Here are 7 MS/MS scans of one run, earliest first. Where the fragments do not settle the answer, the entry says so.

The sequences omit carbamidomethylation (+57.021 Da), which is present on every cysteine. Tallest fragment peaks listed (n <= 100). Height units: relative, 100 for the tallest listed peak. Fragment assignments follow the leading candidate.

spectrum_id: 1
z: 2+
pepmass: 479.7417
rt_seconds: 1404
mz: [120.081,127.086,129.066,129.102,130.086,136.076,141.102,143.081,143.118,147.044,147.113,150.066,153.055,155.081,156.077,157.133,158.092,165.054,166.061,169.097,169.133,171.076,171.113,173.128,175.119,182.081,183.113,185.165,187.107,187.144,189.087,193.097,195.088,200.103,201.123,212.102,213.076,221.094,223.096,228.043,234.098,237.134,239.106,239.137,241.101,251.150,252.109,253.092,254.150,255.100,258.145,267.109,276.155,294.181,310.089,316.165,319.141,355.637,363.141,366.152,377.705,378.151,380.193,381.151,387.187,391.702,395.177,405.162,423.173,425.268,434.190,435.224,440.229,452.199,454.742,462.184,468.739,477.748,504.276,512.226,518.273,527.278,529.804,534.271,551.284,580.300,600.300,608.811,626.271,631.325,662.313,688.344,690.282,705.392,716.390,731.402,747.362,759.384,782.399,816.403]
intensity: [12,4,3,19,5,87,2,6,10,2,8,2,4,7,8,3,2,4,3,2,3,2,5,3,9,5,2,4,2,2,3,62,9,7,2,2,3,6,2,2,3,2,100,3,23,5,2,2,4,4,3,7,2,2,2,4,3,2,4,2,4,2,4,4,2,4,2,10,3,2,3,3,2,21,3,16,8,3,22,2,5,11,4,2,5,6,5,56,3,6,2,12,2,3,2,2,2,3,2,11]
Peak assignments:
b2 143.081
y1-17 158.092
y1 175.119
b3 200.103
y5(2+) 316.165
y7(2+) 380.193
y4 534.271
y5 631.325
y6 688.344
y7 759.384
y8 816.403
Peptide call: AAGAGPEMVR
How sure: moderate
Also possible: none found

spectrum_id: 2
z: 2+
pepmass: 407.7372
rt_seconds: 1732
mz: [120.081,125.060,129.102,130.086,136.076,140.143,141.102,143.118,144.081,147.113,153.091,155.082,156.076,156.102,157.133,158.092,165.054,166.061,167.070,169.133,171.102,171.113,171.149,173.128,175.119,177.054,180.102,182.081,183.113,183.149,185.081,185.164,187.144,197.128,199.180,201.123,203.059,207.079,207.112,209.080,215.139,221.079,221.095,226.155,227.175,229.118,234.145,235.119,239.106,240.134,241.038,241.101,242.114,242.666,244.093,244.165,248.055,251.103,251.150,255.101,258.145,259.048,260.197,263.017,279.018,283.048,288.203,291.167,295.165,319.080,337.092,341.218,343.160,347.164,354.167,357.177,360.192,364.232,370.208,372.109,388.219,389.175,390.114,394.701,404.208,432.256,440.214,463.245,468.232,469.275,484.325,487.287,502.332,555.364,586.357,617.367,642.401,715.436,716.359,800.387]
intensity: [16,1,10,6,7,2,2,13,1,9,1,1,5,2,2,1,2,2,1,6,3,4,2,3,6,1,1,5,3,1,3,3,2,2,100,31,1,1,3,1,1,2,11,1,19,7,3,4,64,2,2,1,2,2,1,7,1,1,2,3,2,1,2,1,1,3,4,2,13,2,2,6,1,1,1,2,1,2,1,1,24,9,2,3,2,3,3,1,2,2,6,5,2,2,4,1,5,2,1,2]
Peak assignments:
y1-18 129.102
y1-17 130.086
y1 147.113
a2 201.123
b2 229.118
y2 234.145
y3 291.167
y7-18(2+) 341.218
y4-18 370.208
y4 388.219
y5-18 469.275
y5 487.287
y6 586.357
Peptide call: DLVVPGSK
How sure: very strong
Also possible: none found
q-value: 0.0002
Species: Homo sapiens

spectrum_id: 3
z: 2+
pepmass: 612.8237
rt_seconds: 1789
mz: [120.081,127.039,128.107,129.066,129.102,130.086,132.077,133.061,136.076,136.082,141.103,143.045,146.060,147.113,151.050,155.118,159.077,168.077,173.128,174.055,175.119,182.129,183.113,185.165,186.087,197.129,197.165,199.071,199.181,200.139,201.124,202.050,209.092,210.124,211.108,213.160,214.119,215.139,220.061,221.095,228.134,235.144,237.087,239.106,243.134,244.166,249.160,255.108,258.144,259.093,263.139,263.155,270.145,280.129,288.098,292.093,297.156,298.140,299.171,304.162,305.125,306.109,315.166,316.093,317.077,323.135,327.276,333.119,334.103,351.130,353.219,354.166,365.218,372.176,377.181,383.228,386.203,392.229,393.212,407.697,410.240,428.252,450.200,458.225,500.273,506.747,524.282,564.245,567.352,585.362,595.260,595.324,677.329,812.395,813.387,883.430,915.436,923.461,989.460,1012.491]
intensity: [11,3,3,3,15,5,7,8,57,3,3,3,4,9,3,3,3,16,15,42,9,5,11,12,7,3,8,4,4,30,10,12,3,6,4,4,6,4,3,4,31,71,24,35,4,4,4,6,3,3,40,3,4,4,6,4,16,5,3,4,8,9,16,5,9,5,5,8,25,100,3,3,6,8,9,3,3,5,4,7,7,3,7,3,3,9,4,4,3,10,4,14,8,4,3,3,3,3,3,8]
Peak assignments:
y1 175.119
a2 185.165
b2 213.160
y2 304.162
y6(2+) 407.697
y7(2+) 458.225
y8(2+) 506.747
y4 564.245
y5 677.329
y7 915.436
y8 1012.491
Peptide call: VLPTHLMEER
How sure: strong
Also possible: none found
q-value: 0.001
Species: Homo sapiens
Cleavage: one end was not made by the enzyme

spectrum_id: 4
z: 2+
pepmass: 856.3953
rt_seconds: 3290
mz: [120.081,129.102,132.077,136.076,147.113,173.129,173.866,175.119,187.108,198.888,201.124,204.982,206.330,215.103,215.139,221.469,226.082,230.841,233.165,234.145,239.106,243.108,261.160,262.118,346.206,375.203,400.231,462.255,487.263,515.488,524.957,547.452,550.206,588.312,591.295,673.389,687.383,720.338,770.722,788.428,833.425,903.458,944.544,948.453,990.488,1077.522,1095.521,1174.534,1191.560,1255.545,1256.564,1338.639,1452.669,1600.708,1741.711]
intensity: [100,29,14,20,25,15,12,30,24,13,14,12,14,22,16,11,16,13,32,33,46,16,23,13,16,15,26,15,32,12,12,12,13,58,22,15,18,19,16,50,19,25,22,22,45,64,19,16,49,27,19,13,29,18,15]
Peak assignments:
imm(F) 120.081
y1-18 129.102
y1 147.113
b2 215.139
y2 234.145
y4 462.255
internal NQCF 550.206
y5 591.295
y6 720.338
y7 833.425
y8 948.453
y9-18 1077.522
y9 1095.521
y10 1255.545
Peptide call: LTNQCFDIEEEVSK
How sure: very strong
Also possible: none found
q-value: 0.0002
Species: Homo sapiens
Cleavage: one end was not made by the enzyme

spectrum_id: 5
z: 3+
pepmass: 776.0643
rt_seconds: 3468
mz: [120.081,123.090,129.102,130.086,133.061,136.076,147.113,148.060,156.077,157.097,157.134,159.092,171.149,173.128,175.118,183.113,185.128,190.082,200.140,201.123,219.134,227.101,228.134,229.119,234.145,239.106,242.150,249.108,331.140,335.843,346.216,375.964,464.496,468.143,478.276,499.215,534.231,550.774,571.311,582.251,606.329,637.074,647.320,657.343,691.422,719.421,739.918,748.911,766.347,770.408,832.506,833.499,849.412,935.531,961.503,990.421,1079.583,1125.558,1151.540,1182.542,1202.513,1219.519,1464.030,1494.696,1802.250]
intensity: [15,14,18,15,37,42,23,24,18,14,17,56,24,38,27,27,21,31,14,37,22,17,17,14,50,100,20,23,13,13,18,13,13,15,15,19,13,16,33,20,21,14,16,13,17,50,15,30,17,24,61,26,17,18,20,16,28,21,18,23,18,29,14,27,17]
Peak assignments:
y1 148.060
b3 242.150
y2 249.108
b6 606.329
a7 691.422
b7 719.421
y7 766.347
b8 832.506
b18(2+) 961.503
y11 1182.542
y14 1494.696
Peptide call: AGLLHNILPSQSTDLHHSVGTE
How sure: strong
Also possible: none found
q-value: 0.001
Species: Homo sapiens
Cleavage: one end was not made by the enzyme

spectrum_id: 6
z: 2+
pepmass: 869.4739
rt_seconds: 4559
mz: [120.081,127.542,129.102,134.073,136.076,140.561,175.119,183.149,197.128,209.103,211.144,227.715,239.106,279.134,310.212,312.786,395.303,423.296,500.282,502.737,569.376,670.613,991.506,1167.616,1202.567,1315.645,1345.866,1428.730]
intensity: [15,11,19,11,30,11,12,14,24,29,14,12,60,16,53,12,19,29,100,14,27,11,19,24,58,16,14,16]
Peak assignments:
y1 175.119
a2 183.149
internal PV 197.128
b2 211.144
b3 310.212
a4 395.303
b4 423.296
y4 500.282
y11 1202.567
y12 1315.645
y13 1428.730
Peptide call: LPVLLSTAQEADPEVR
How sure: strong
Also possible: none found
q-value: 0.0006
Species: Homo sapiens
Cleavage: one end was not made by the enzyme

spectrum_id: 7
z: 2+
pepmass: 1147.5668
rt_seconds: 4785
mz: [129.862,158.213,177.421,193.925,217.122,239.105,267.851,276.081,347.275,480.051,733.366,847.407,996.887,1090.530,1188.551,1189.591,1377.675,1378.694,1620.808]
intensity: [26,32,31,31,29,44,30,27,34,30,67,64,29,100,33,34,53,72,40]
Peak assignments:
y6 733.366
y7 847.407
y10 1090.530
y11 1189.591
y13 1377.675
y16 1620.808
Peptide call: SVSSLAEGSVTSVGSVNPAENFR
How sure: strong
Also possible: none found
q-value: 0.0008
Species: Homo sapiens
Cleavage: one end was not made by the enzyme

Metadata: The sample was prepared from Homo sapiens. Cell lysates (1 mg protein) enriched on multiplexed kinase inhibitor beads, eluted, reduced/alkylated, trypsin digested, C18 desalted; 120-min nanoLC gradient on 25 cm EASY-Spray C18, Orbitrap Exploris 480 DDA HCD. Digestion enzyme: trypsin. Fragmentation type: HCD.